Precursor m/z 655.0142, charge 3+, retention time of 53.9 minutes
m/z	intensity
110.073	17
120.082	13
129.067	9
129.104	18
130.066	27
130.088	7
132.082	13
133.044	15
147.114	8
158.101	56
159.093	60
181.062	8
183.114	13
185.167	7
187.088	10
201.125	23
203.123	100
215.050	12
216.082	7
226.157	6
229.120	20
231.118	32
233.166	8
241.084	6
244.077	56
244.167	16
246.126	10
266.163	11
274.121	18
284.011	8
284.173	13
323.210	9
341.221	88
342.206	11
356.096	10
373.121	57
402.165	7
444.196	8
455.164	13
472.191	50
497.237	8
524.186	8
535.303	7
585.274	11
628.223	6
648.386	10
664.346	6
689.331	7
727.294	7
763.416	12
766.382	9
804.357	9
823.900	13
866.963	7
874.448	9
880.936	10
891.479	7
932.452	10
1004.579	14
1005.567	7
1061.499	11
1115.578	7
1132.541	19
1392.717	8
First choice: MVLDLMQQLQDLGHPPK
Estimated confidence: 99%
Runners-up: none in contention
Monoisotopic mass: 1962.0067 Da
Intensity explained: 33%
Bond coverage: 8 of 16
From protein: Peroxisomal biogenesis factor 19 (PEX19, P40855)
Species: Homo sapiens
Measured neutral mass: 1962.021 Da
Order not fixed by the main ion series: M1-V2, L3-L9, G13-H14
Peak identities:
203.123 a(2)
341.221 y(3)
231.118 b(2)
129.104 y(1)-H2O
110.073 imm. H
244.167 y(2)
763.416 y(7)
342.206 internal LDL
648.386 y(6)
874.448 y(8)-NH3
323.210 y(3)-H2O
147.114 y(1)
891.479 y(8)
866.963 y(15)++
535.303 y(5)
130.088 y(1)-NH3
226.157 y(2)-H2O

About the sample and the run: organism=Homo sapiens. The fragmentation method was HCD.